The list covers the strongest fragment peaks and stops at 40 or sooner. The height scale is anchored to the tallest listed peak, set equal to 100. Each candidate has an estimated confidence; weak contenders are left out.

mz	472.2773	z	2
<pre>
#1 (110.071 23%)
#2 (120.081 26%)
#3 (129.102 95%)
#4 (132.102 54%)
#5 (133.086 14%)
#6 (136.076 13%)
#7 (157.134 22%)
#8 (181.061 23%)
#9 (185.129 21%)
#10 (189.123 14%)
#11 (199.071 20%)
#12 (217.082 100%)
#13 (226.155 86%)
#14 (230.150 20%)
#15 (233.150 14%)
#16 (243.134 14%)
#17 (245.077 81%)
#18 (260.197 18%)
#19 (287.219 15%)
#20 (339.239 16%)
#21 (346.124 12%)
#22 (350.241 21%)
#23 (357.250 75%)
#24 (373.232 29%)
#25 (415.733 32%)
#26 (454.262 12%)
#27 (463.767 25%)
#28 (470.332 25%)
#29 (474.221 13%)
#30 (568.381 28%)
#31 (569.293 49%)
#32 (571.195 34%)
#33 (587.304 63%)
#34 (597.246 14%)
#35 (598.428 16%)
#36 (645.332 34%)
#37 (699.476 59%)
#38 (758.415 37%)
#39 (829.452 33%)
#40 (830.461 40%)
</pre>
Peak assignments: 132.102 (y1) | 260.197 (y2) | 357.250 (y3) | 470.332 (y4) | 598.428 (y5) | 699.476 (y6) | 350.241 (y6²⁺) | 245.077 (b2) | 346.124 (b3) | 474.221 (b4) | 587.304 (b5) | 339.239 (y3-H2O) | 569.293 (b5-H2O) | 217.082 (a2) | 463.767 (precursor-NH3²⁺) | 226.155 (int(PK)) | 230.150 (int(TK))
Ranked matches:
- DETKLPKI	0.99
PTMs: none
Chemical formula: C42H74N10O14
Theoretical neutral mass: 942.5386 Da
Bonds covered: 6 of 7
From protein: E3 ubiquitin-protein ligase RNF216 (RNF216, Q9NWF9)
Order not shown by the fragments: D1-E2

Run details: Taxon: Homo sapiens. Experimental condition: extract: HLA-I bound peptides (immunoprecipitation). Proteolytic digestion was not part of the sample preparation. The fragmentation method was HCD, and the measurements were made on Orbitrap Fusion Lumos.